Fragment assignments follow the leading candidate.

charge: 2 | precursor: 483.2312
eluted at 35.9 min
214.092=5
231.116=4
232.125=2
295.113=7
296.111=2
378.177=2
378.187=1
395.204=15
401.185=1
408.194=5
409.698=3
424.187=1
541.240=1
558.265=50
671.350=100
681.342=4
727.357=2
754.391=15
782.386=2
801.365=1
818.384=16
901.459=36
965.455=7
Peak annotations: 295.11 = b2, 378.18 = y3-NH3, 395.20 = y3, 401.19 = y6-NH3++, 408.19 = b3, 409.70 = y6++, 424.19 = int(M(+15.99)LY), 541.24 = y4-NH3, 558.27 = y4, 671.35 = y5, 754.39 = y6-CH4SO, 801.37 = y6-NH3, 818.38 = y6, 965.46 = parent
Proposed peptide: FM(+15.99)LYYGR - almost certain, 99%
PTMs: oxidation on M2 | Formula: C46H64N10O11S | Theoretical neutral mass: 964.4477 Da | Intensity explained: 79% | Cleavages seen: 4 of 6 | Source protein: Peptidase S1 domain-containing protein (LOC505658, A0AAA9TPH0) | Location: 243-249 | Observed mass: 964.448 Da | Residues the ladder does not order: Y5-R7

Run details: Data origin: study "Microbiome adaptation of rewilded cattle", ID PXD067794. Material from Bos taurus was analysed. Experimental condition: material: feces; setting: rewilded free-ranging herd, forest and coastal foraging; extract: microbial cell protein, in-gel tryptic digest. The peptides result from digestion with trypsin. Spectrometer: timsTOF Pro.